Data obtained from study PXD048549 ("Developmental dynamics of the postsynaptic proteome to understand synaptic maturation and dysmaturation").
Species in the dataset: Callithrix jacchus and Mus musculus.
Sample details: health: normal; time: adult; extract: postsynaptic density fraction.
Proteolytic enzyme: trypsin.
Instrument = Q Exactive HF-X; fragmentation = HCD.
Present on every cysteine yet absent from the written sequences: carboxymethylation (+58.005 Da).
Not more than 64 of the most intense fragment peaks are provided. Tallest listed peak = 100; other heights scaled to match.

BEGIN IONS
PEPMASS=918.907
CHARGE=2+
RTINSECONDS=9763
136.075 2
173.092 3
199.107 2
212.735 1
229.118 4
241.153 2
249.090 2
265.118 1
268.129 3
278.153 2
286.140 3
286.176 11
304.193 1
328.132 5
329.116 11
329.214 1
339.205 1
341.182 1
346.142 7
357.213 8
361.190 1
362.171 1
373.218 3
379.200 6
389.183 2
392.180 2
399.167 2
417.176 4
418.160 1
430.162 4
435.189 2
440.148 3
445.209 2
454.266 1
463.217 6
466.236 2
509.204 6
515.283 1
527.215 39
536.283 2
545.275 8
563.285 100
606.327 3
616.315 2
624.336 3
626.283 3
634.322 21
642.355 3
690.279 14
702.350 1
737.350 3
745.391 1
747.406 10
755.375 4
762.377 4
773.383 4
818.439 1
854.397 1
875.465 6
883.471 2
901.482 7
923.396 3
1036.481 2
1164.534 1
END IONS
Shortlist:
- TEGQEQQLCPEYPTR (prob. 0.90)
PTMs: only the fixed ones
Backbone bonds with an ion: 6 of 14
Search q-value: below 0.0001
Protein: P2X purinoceptor (P2RX7, F7HRX1)
Taxon: Callithrix jacchus
Neutral mass: 1835.799 Da
Labelled peaks: 527.215 b_5-H2O; 762.377 y_6; 923.396 y_7; 373.218 y_3; 136.075 imm(Y); 536.283 y_4; 1036.481 y_8; 1164.534 y_9